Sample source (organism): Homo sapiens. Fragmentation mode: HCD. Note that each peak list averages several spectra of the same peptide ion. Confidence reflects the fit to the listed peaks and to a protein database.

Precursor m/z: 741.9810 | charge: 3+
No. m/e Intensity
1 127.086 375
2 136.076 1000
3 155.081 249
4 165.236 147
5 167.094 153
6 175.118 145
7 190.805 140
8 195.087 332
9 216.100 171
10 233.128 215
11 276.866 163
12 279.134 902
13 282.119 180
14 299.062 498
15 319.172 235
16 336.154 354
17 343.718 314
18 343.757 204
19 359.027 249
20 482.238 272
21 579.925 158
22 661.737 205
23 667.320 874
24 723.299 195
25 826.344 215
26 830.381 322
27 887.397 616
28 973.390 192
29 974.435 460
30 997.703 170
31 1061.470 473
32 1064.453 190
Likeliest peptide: SSYGQHGSGSSQSSGYGQYGSR, highly likely, 90%
Mods: none; From protein: Filaggrin-2 (FLG2, Q5D862); Residues: 541-562
Annotation:
| m/z | ion |
|---|---|
| 175.12 | y(1) |
| 319.17 | y(3) |
| 482.24 | y(4) |
| 667.32 | y(6) |
| 830.38 | y(7) |
| 887.40 | y(8) |
| 974.44 | y(9) |
| 1061.47 | y(10) |
| 973.39 | b(20)-NH3++ |
| 167.09 | HG-CO internal |
| 195.09 | HG internal |
| 216.10 | SQ internal |
| 282.12 | HGS internal |
| 136.08 | imm Y |